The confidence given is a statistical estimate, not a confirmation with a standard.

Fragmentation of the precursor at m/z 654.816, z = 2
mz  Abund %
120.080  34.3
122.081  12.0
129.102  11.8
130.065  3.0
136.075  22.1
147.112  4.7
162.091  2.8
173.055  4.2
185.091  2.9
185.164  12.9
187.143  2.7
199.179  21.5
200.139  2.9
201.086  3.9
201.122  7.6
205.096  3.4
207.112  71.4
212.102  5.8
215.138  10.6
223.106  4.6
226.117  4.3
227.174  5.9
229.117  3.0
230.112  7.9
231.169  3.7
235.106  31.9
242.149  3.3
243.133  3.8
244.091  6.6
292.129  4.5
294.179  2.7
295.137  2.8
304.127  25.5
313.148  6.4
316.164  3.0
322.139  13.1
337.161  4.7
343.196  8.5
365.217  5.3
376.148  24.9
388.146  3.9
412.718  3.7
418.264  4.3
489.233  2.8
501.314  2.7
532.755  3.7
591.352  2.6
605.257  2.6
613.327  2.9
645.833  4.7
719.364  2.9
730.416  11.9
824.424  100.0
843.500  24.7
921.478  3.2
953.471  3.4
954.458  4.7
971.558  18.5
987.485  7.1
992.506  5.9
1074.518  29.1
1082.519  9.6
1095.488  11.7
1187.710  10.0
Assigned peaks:
mz,ion
147.112,y1+
294.179,y2+
365.217,y3+
613.327,y5+
824.424,y7+
412.718,y7++
987.485,y8+
1074.518,y9+
235.106,b2+
322.139,b3+
129.102,y1-H2O+
304.127,b3-H2O+
207.112,a2+
212.102,int. PN
295.137,int. PNT-H2O
313.148,int. PNT
120.080,Imm-F
136.075,Imm-Y
Leading candidate: SFSYPNTFAFK
Certainty: near certain, 99%
Not ruled out: n/a
Monoisotopic mass: 1307.6186 Da
Measured neutral mass: 1307.617 Da
Order not fixed by the main ion series: S1-F2, P5-N6, T7-F8

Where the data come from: The analysed material came from Arabidopsis thaliana. Recorded for this sample: strain: Col-0; extract: anti-YFP co-immunoprecipitate. Enzymatic digestion was performed using trypsin. The instrument used was Q Exactive. Fragment peaks have been charge-reduced to 1+ wherever their charge could be determined.